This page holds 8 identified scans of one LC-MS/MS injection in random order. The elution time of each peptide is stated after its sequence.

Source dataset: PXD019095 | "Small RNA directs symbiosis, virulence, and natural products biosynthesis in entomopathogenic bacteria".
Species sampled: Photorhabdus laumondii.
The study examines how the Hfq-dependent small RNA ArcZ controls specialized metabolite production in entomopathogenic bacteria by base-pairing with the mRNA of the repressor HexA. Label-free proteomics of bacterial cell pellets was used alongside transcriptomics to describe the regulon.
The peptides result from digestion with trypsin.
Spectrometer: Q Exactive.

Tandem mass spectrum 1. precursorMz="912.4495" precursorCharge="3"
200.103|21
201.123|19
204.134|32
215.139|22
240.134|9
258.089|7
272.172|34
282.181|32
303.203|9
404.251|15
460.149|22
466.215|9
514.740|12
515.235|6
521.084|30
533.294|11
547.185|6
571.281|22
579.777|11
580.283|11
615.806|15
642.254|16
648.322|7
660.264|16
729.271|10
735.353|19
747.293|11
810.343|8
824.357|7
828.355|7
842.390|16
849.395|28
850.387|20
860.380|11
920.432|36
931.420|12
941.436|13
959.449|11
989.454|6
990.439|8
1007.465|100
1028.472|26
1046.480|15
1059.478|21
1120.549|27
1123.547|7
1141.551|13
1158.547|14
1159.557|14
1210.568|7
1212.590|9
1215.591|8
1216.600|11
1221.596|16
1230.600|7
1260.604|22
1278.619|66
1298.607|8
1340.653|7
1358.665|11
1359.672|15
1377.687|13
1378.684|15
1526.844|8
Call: LSVPC[Carbamidomethyl]SDSISIAQVGTISANSDETVGK
Confidence: 99%
What each peak is:
200.103|21 (internal AQ)
201.123|19 (b2)
204.134|32 (y2)
215.139|22 (internal TI)
240.134|9 (?)
258.089|7 (internal PC[Carbamidomethyl])
272.172|34 (?)
282.181|32 (b3-18)
303.203|9 (y3)
404.251|15 (y4)
460.149|22 (internal PC[Carbamidomethyl]SD)
466.215|9 (?)
514.740|12 (?)
515.235|6 (?)
521.084|30 (?)
533.294|11 (y5)
547.185|6 (internal PC[Carbamidomethyl]SDS)
571.281|22 (?)
579.777|11 (?)
580.283|11 (?)
615.806|15 (?)
642.254|16 (?)
648.322|7 (y6)
660.264|16 (internal PC[Carbamidomethyl]SDSI)
729.271|10 (?)
735.353|19 (y7)
747.293|11 (?)
810.343|8 (?)
824.357|7 (?)
828.355|7 (b8-18)
842.390|16 (?)
849.395|28 (y8)
850.387|20 (y8 isotope)
860.380|11 (?)
920.432|36 (y9)
931.420|12 (?)
941.436|13 (b9-18)
959.449|11 (b9)
989.454|6 (y10-18)
990.439|8 (y10-17)
1007.465|100 (y10)
1028.472|26 (b10-18)
1046.480|15 (b10)
1059.478|21 (?)
1120.549|27 (y11)
1123.547|7 (?)
1141.551|13 (b11-18)
1158.547|14 (?)
1159.557|14 (b11)
1210.568|7 (?)
1212.590|9 (b12-18)
1215.591|8 (?)
1216.600|11 (?)
1221.596|16 (y12)
1230.600|7 (b12)
1260.604|22 (y13-18)
1278.619|66 (y13)
1298.607|8 (?)
1340.653|7 (b13-18)
1358.665|11 (b13)
1359.672|15 (y14-18)
1377.687|13 (y14)
1378.684|15 (y14 isotope)
1526.844|8 (?)
Recorded at 56.8 min

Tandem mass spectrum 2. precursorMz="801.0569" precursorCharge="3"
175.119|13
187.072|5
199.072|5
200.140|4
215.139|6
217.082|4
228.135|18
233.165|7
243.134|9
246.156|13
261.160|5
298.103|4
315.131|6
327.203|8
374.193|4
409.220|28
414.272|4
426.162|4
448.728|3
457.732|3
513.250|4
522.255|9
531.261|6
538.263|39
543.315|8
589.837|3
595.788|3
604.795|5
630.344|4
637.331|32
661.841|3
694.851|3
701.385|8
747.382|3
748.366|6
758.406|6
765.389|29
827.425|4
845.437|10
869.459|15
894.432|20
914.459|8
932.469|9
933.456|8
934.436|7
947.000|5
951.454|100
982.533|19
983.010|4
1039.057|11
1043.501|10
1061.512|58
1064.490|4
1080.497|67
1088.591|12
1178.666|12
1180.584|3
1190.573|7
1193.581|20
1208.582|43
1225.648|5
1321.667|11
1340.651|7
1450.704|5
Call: KATIESAGSSEFLEGEQVEYAR
Confidence: 99%
What each peak is:
175.119|13 (y1)
187.072|5 (internal EG)
199.072|5 (internal ES-18)
200.140|4 (b2)
215.139|6 (internal TI)
217.082|4 (internal ES)
228.135|18 (?)
233.165|7 (internal FL-28)
243.134|9 (internal IE)
246.156|13 (y2)
261.160|5 (internal FL)
298.103|4 (?)
315.131|6 (internal GEQ)
327.203|8 (?)
374.193|4 (y6-18(2+))
409.220|28 (y3)
414.272|4 (b4)
426.162|4 (?)
448.728|3 (?)
457.732|3 (b10-18(2+))
513.250|4 (?)
522.255|9 (b11-18(2+))
531.261|6 (b11(2+))
538.263|39 (y4)
543.315|8 (b5)
589.837|3 (?)
595.788|3 (b12-18(2+))
604.795|5 (b12(2+))
630.344|4 (b6)
637.331|32 (y5)
661.841|3 (?)
694.851|3 (?)
701.385|8 (b7)
747.382|3 (y6-18)
748.366|6 (y6-17)
758.406|6 (b8)
765.389|29 (y6)
827.425|4 (b9-18)
845.437|10 (b9)
869.459|15 (?)
894.432|20 (y7)
914.459|8 (b10-18)
932.469|9 (b10)
933.456|8 (?)
934.436|7 (y8-17)
947.000|5 (?)
951.454|100 (y8)
982.533|19 (?)
983.010|4 (?)
1039.057|11 (?)
1043.501|10 (b11-18)
1061.512|58 (b11)
1064.490|4 (?)
1080.497|67 (y9)
1088.591|12 (?)
1178.666|12 (?)
1180.584|3 (a12)
1190.573|7 (b12-18)
1193.581|20 (y10)
1208.582|43 (b12)
1225.648|5 (?)
1321.667|11 (b13)
1340.651|7 (y11)
1450.704|5 (b14)
Further peaks fit a co-eluting peptide: VQVLADEVDKQPVLGGTGIAHTR, 3+, precursor 801.77. Ions: b2 228.135, b3 327.203, y9 869.459, y10 982.533, y12 1178.666, b11 1225.648
Recorded at 37.6 min

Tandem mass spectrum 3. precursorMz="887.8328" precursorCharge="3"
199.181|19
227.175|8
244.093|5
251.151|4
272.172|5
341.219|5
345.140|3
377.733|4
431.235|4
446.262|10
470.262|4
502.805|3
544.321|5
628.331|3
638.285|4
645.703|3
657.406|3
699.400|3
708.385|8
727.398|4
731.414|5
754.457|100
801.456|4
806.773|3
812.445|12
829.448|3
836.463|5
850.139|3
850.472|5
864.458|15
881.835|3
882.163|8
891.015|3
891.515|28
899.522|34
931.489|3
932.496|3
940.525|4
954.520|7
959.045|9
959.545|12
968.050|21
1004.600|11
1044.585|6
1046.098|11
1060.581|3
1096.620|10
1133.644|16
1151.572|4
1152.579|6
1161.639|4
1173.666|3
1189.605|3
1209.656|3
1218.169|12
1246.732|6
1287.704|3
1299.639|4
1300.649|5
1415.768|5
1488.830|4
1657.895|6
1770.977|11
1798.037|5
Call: LINETGVHPVINQIELHPLLQQR
Confidence: 99%
What each peak is:
199.181|19 (a2)
227.175|8 (b2)
244.093|5 (internal NE)
251.151|4 (internal LH)
272.172|5 (?)
341.219|5 (b3)
345.140|3 (internal NET)
377.733|4 (y6(2+))
431.235|4 (y3)
446.262|10 (y7(2+))
470.262|4 (b4)
502.805|3 (y8(2+))
544.321|5 (y4)
628.331|3 (b6)
638.285|4 (?)
645.703|3 (?)
657.406|3 (y5)
699.400|3 (a7)
708.385|8 (b13(2+))
727.398|4 (b7)
731.414|5 (?)
754.457|100 (y6)
801.456|4 (y13(2+))
806.773|3 (?)
812.445|12 (y21(3+))
829.448|3 (b15(2+))
836.463|5 (a8)
850.139|3 (y22(3+))
850.472|5 (y22(3+) isotope)
864.458|15 (b8)
881.835|3 (precursor-18(3+))
882.163|8 (precursor-17(3+))
891.015|3 (y15-17(2+))
891.515|28 (y7)
899.522|34 (y15(2+))
931.489|3 (?)
932.496|3 (?)
940.525|4 (?)
954.520|7 (b17(2+))
959.045|9 (y16-18(2+))
959.545|12 (y16-17(2+))
968.050|21 (y16(2+))
1004.600|11 (y8)
1044.585|6 (?)
1046.098|11 (y18(2+))
1060.581|3 (b10)
1096.620|10 (y19(2+))
1133.644|16 (y9)
1151.572|4 (?)
1152.579|6 (?)
1161.639|4 (?)
1173.666|3 (b11)
1189.605|3 (?)
1209.656|3 (y21-17(2+))
1218.169|12 (y21(2+))
1246.732|6 (y10)
1287.704|3 (b12)
1299.639|4 (?)
1300.649|5 (?)
1415.768|5 (b13)
1488.830|4 (y12)
1657.895|6 (b15)
1770.977|11 (b16)
1798.037|5 (y15)
Recorded at 51.5 min

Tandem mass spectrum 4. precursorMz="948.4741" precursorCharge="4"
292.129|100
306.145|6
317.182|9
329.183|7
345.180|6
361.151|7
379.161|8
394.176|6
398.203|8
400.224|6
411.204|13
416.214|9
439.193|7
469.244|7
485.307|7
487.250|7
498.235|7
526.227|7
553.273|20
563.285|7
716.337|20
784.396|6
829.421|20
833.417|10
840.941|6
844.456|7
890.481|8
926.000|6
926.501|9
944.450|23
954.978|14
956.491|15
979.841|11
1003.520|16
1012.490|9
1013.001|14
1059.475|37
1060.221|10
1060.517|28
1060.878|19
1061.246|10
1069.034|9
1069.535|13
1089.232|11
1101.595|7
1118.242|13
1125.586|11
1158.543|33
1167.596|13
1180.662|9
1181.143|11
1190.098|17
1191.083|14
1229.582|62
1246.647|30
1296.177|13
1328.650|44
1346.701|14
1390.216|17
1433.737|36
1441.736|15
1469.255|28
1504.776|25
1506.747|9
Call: GYAFSSGLAASSTVLELLDKDSHLVAVDDLYGGTYR
Confidence: 99%
What each peak is:
292.129|100 (b3)
306.145|6 (internal AFS)
317.182|9 (?)
329.183|7 (internal SGLA)
345.180|6 (internal SSGL)
361.151|7 (?)
379.161|8 (internal FSSG)
394.176|6 (?)
398.203|8 (?)
400.224|6 (?)
411.204|13 (a4)
416.214|9 (?)
439.193|7 (b4)
469.244|7 (?)
485.307|7 (?)
487.250|7 (?)
498.235|7 (a5)
526.227|7 (b5)
553.273|20 (y5)
563.285|7 (?)
716.337|20 (y6)
784.396|6 (?)
829.421|20 (y7)
833.417|10 (y15(2+))
840.941|6 (?)
844.456|7 (?)
890.481|8 (?)
926.000|6 (?)
926.501|9 (?)
944.450|23 (y8)
954.978|14 (y17(2+))
956.491|15 (?)
979.841|11 (y27(3+))
1003.520|16 (y28(3+))
1012.490|9 (b11)
1013.001|14 (?)
1059.475|37 (y9)
1060.221|10 (y30(3+))
1060.517|28 (y19-17(2+))
1060.878|19 (?)
1061.246|10 (?)
1069.034|9 (y19(2+))
1069.535|13 (y19(2+) isotope)
1089.232|11 (y31(3+))
1101.595|7 (?)
1118.242|13 (b33(3+))
1125.586|11 (y20(2+))
1158.543|33 (y10)
1167.596|13 (?)
1180.662|9 (?)
1181.143|11 (?)
1190.098|17 (y21(2+))
1191.083|14 (?)
1229.582|62 (y11)
1246.647|30 (y22(2+))
1296.177|13 (y23(2+))
1328.650|44 (y12)
1346.701|14 (y24(2+))
1390.216|17 (y25(2+))
1433.737|36 (y26(2+))
1441.736|15 (y13)
1469.255|28 (y27(2+))
1504.776|25 (y28(2+))
1506.747|9 (?)
Recorded at 78.2 min

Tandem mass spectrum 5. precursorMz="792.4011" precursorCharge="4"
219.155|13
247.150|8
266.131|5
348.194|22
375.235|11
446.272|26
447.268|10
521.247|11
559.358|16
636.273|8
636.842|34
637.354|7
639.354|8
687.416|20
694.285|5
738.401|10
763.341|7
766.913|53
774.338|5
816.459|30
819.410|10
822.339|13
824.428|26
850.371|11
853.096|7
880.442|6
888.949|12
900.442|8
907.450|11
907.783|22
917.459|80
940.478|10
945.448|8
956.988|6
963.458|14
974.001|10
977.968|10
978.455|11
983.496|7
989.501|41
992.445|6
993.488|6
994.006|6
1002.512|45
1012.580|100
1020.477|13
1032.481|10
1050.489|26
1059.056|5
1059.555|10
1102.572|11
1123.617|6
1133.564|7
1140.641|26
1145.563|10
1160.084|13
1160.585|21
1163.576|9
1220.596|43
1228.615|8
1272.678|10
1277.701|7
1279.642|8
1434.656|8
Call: SIFVYTHDSIGLGEDGPTHQPVEQLASLR
Confidence: 99%
What each peak is:
219.155|13 (?)
247.150|8 (?)
266.131|5 (?)
348.194|22 (b3)
375.235|11 (y3)
446.272|26 (y4)
447.268|10 (y4 isotope)
521.247|11 (?)
559.358|16 (y5)
636.273|8 (?)
636.842|34 (?)
637.354|7 (?)
639.354|8 (y11(2+))
687.416|20 (y6)
694.285|5 (?)
738.401|10 (y13(2+))
763.341|7 (?)
766.913|53 (y14(2+))
774.338|5 (?)
816.459|30 (y7)
819.410|10 (y23(3+))
822.339|13 (?)
824.428|26 (y15(2+))
850.371|11 (?)
853.096|7 (y24(3+))
880.442|6 (y16-17(2+))
888.949|12 (y16(2+))
900.442|8 (?)
907.450|11 (y25(3+))
907.783|22 (b25(3+))
917.459|80 (y17(2+))
940.478|10 (y26(3+))
945.448|8 (b18(2+))
956.988|6 (?)
963.458|14 (b8)
974.001|10 (y18(2+))
977.968|10 (?)
978.455|11 (?)
983.496|7 (?)
989.501|41 (y27(3+))
992.445|6 (?)
993.488|6 (?)
994.006|6 (y19-17(2+))
1002.512|45 (y19(2+))
1012.580|100 (y9)
1020.477|13 (?)
1032.481|10 (b9-18)
1050.489|26 (b9)
1059.056|5 (y20(2+))
1059.555|10 (y20(2+) isotope)
1102.572|11 (y21(2+))
1123.617|6 (y10-17)
1133.564|7 (?)
1140.641|26 (y10)
1145.563|10 (b10-18)
1160.084|13 (y22(2+))
1160.585|21 (y22(2+) isotope)
1163.576|9 (b10)
1220.596|43 (b11)
1228.615|8 (y23(2+))
1272.678|10 (?)
1277.701|7 (y11)
1279.642|8 (?)
1434.656|8 (?)
Recorded at 54.8 min

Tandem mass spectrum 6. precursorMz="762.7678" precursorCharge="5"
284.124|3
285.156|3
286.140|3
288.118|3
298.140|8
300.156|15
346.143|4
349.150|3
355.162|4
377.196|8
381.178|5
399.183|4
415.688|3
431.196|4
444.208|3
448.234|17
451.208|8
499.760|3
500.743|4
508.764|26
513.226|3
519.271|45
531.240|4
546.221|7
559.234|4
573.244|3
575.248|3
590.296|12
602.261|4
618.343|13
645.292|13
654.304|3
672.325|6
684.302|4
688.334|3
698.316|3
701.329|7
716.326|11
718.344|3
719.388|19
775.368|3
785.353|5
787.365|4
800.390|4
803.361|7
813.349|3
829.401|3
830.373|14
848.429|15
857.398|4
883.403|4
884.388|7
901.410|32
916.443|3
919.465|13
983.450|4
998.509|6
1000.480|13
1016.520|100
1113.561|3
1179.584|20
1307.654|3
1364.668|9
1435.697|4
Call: AEVMDVANAVLDGTDAVMLSAETAAGQYPAETVAAMAR
Confidence: 99%
What each peak is:
284.124|3 (?)
285.156|3 (internal VAN)
286.140|3 (internal DVA)
288.118|3 (internal TDA)
298.140|8 (internal PAE)
300.156|15 (b3)
346.143|4 (internal VMD)
349.150|3 (internal GQY)
355.162|4 (?)
377.196|8 (y3)
381.178|5 (?)
399.183|4 (internal PAET)
415.688|3 (?)
431.196|4 (b4)
444.208|3 (?)
448.234|17 (y4)
451.208|8 (?)
499.760|3 (y10-18(2+))
500.743|4 (?)
508.764|26 (y10(2+))
513.226|3 (?)
519.271|45 (y5)
531.240|4 (?)
546.221|7 (b5)
559.234|4 (?)
573.244|3 (?)
575.248|3 (?)
590.296|12 (y11(2+))
602.261|4 (?)
618.343|13 (y6)
645.292|13 (b6)
654.304|3 (?)
672.325|6 (?)
684.302|4 (?)
688.334|3 (a7)
698.316|3 (b7-18)
701.329|7 (?)
716.326|11 (b7)
718.344|3 (?)
719.388|19 (y7)
775.368|3 (?)
785.353|5 (?)
787.365|4 (?)
800.390|4 (?)
803.361|7 (?)
813.349|3 (b8-17)
829.401|3 (?)
830.373|14 (b8)
848.429|15 (y8)
857.398|4 (?)
883.403|4 (b9-18)
884.388|7 (b9-17)
901.410|32 (b9)
916.443|3 (?)
919.465|13 (y9)
983.450|4 (b10-17)
998.509|6 (y10-18)
1000.480|13 (b10)
1016.520|100 (y10)
1113.561|3 (b11)
1179.584|20 (y11)
1307.654|3 (y12)
1364.668|9 (y13)
1435.697|4 (y14)
Recorded at 85.4 min

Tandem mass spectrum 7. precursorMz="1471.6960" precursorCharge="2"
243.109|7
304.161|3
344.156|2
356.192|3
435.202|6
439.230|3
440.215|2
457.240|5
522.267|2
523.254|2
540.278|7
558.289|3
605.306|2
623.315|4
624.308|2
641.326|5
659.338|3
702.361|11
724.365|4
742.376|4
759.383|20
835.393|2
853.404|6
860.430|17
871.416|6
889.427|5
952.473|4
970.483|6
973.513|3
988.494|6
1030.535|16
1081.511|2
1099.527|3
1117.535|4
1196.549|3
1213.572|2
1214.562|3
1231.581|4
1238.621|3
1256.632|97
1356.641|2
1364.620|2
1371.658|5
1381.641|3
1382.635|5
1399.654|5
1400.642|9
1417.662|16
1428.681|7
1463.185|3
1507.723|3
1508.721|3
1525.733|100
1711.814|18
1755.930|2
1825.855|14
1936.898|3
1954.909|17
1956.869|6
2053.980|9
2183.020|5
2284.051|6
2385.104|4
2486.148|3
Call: GGQLTTTTEVENWPGDPEGLTGPGLMER
Confidence: 99%
What each peak is:
243.109|7 (b3)
304.161|3 (y2)
344.156|2 (?)
356.192|3 (b4)
435.202|6 (y3)
439.230|3 (b5-18)
440.215|2 (b5-17)
457.240|5 (b5)
522.267|2 (?)
523.254|2 (?)
540.278|7 (b6-18)
558.289|3 (b6)
605.306|2 (y5)
623.315|4 (?)
624.308|2 (?)
641.326|5 (b7-18)
659.338|3 (b7)
702.361|11 (y6)
724.365|4 (?)
742.376|4 (b8-18)
759.383|20 (y7)
835.393|2 (?)
853.404|6 (?)
860.430|17 (y8)
871.416|6 (b9-18)
889.427|5 (b9)
952.473|4 (?)
970.483|6 (b10-18)
973.513|3 (y9)
988.494|6 (b10)
1030.535|16 (y10)
1081.511|2 (?)
1099.527|3 (b11-18)
1117.535|4 (b11)
1196.549|3 (?)
1213.572|2 (b12-18)
1214.562|3 (b12-17)
1231.581|4 (b12)
1238.621|3 (y12-18)
1256.632|97 (y12)
1356.641|2 (?)
1364.620|2 (?)
1371.658|5 (y13)
1381.641|3 (?)
1382.635|5 (?)
1399.654|5 (b13-18)
1400.642|9 (b13-17)
1417.662|16 (b13)
1428.681|7 (y14)
1463.185|3 (precursor-17(2+))
1507.723|3 (y15-18)
1508.721|3 (y15-18 isotope)
1525.733|100 (y15)
1711.814|18 (y16)
1755.930|2 (?)
1825.855|14 (y17)
1936.898|3 (y18-18)
1954.909|17 (y18)
1956.869|6 (?)
2053.980|9 (y19)
2183.020|5 (y20)
2284.051|6 (y21)
2385.104|4 (y22)
2486.148|3 (y23)
Recorded at 58.3 min

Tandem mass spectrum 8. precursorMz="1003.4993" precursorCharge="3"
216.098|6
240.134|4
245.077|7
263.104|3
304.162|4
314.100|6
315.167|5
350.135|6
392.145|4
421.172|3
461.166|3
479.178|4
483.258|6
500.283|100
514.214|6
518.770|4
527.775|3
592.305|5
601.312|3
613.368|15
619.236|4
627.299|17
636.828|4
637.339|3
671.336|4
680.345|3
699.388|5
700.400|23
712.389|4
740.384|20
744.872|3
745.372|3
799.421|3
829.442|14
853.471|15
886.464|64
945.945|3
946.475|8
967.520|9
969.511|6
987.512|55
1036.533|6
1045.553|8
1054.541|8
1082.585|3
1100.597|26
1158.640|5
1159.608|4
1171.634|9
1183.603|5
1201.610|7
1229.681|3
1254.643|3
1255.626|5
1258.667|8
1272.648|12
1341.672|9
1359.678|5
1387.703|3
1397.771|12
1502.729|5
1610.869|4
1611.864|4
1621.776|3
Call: LPTDAELLNSFASFDESALTGESIPVER
Confidence: 98%
What each peak is:
216.098|6 (?)
240.134|4 (?)
245.077|7 (internal DE)
263.104|3 (internal FD)
304.162|4 (y2)
314.100|6 (?)
315.167|5 (internal LNS)
350.135|6 (internal SFD)
392.145|4 (internal FDE)
421.172|3 (internal ASFD)
461.166|3 (?)
479.178|4 (internal SFDE)
483.258|6 (y4-17)
500.283|100 (y4)
514.214|6 (internal PTDAE)
518.770|4 (?)
527.775|3 (?)
592.305|5 (?)
601.312|3 (?)
613.368|15 (y5)
619.236|4 (?)
627.299|17 (b6)
636.828|4 (?)
637.339|3 (?)
671.336|4 (?)
680.345|3 (?)
699.388|5 (?)
700.400|23 (y6)
712.389|4 (a7)
740.384|20 (b7)
744.872|3 (?)
745.372|3 (?)
799.421|3 (?)
829.442|14 (y7)
853.471|15 (b8)
886.464|64 (y8)
945.945|3 (?)
946.475|8 (?)
967.520|9 (b9)
969.511|6 (?)
987.512|55 (y9)
1036.533|6 (b10-18)
1045.553|8 (?)
1054.541|8 (b10)
1082.585|3 (y10-18)
1100.597|26 (y10)
1158.640|5 (?)
1159.608|4 (?)
1171.634|9 (y11)
1183.603|5 (b11-18)
1201.610|7 (b11)
1229.681|3 (?)
1254.643|3 (b12-18)
1255.626|5 (b12-17)
1258.667|8 (y12)
1272.648|12 (b12)
1341.672|9 (b13-18)
1359.678|5 (b13)
1387.703|3 (y13)
1397.771|12 (?)
1502.729|5 (y14)
1610.869|4 (?)
1611.864|4 (?)
1621.776|3 (b15)
Recorded at 76.4 min